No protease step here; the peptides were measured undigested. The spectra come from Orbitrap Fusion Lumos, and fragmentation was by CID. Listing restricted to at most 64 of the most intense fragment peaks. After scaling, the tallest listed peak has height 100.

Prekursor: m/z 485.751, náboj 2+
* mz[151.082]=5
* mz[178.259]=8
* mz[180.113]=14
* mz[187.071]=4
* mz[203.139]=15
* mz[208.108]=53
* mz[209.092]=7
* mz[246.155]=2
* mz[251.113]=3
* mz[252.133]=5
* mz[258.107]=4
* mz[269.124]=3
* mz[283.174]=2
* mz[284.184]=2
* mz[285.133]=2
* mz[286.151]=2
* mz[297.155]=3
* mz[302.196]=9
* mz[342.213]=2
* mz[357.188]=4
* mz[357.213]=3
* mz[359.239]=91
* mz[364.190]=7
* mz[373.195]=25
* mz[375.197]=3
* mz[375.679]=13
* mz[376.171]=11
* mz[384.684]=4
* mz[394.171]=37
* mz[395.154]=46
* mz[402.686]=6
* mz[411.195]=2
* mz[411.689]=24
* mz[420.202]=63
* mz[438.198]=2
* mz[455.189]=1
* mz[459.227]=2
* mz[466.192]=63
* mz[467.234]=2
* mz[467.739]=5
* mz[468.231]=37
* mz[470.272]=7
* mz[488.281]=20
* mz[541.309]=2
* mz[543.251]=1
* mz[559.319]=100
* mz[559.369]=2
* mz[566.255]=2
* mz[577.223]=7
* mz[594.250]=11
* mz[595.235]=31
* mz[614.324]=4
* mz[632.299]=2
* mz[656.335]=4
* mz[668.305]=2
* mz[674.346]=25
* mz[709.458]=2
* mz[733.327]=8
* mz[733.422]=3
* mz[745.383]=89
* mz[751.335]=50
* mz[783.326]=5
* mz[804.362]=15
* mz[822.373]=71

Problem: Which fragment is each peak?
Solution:
- 203.139: y2
- 359.239: y3
- 488.281: y4
- 559.319: y5
- 674.346: y6
- 745.383: y7
- 373.195: y7^2+
- 297.155: b3
- 384.684: b7^2+
- 420.202: b8^2+
- 342.213: y3-NH3
- 470.272: y4-H2O
- 541.309: y5-H2O
- 656.335: y6-H2O
- 364.190: y7-H2O^2+
- 208.108: b2-H2O
- 209.092: b2-NH3
- 394.171: b4-H2O
- 395.154: b4-NH3
- 466.192: b5-NH3
- 594.250: b6-H2O
- 595.235: b6-NH3
- 751.335: b7-NH3
- 375.679: b7-H2O^2+
- 376.171: b7-NH3^2+
- 822.373: b8-NH3
- 411.195: b8-H2O^2+
- 411.689: b8-NH3^2+
- 187.071: internal-AD
- 258.107: internal-ADA
- 286.151: internal-ER
- 357.188: internal-AER

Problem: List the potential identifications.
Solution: QPADAERAL 0.99

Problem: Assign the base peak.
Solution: m/z 559.319 = y5; the last 5 residues (AERAL), charge 1+.

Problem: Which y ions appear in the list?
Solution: y2, y3, y4, y5, y6 and y7.